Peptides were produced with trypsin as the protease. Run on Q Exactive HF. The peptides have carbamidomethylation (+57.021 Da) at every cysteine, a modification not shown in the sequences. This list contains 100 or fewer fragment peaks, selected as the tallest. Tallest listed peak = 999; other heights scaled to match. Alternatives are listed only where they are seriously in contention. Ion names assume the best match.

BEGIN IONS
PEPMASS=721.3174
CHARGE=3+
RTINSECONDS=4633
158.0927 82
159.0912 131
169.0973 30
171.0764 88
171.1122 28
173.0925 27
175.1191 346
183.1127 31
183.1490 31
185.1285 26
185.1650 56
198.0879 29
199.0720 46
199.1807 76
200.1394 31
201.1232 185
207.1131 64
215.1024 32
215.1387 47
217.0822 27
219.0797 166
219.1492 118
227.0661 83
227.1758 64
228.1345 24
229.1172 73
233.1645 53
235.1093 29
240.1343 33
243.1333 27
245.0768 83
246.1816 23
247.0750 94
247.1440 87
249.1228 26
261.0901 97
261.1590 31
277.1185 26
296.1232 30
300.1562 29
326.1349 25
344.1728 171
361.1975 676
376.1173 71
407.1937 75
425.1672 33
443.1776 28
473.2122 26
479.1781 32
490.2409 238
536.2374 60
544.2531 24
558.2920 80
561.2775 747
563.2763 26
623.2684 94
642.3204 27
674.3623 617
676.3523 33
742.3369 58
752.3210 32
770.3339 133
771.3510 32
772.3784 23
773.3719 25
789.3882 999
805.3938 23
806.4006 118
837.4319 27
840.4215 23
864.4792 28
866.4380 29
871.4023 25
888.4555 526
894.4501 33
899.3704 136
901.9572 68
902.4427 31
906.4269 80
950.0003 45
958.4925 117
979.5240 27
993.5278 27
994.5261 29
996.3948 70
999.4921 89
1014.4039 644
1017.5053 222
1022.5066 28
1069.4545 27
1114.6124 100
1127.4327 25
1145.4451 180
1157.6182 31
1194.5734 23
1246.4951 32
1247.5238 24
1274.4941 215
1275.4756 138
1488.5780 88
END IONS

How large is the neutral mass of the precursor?
2160.930 Da [(m/z − 1.00728) × 3].

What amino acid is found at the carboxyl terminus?
Arginine (R).

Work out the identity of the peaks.
175.1191 y1 +R, 361.1975 y2 +W, 490.2409 y3 +E, 561.2775 y4 +A, 674.3623 y5 +I, 789.3882 y6 +D, 888.4555 y7 +V, 1017.5053 y8 +E, 407.1937 b3 +KYD, 536.2374 b4 +E, 623.2684 b5 +S, 770.3339 b6 +F, 899.3704 b7 +E, 1014.4039 b8 +D, 1145.4451 b9 +M, 1274.4941 b10 +E, 1488.5780 b12 +VD, 158.0927 y1-NH3, 344.1728 y2-NH3, 473.2122 y3-NH3, 544.2531 y4-NH3, 999.4921 y8-H2O, 752.3210 b6-H2O, 996.3948 b8-H2O, 1127.4327 b9-H2O, 742.3369 a6, 1246.4951 a10, 185.1285 IA internal, 199.0720 ES-H2O internal, 201.1232 EV-CO internal, 207.1131 SF-CO internal, 215.1024 VD internal, 217.0822 ES internal, 219.0797 DM-CO internal, 227.0661 DE-H2O internal, 229.1172 EV internal, 235.1093 SF internal, 245.0768 DE internal, 247.0750 DM internal, 249.1228 FE-CO internal, 261.0901 ME internal, 277.1185 FE internal, 300.1562 DIA internal, 376.1173 EDM internal, 479.1781 DESF internal, 159.0912 imm. W

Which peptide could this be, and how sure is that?
KYDESFEDMEVDIAEWR (high)

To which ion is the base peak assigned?
At m/z 789.3882: y6, corresponding to the last 6 residues (DIAEWR), charge 1+.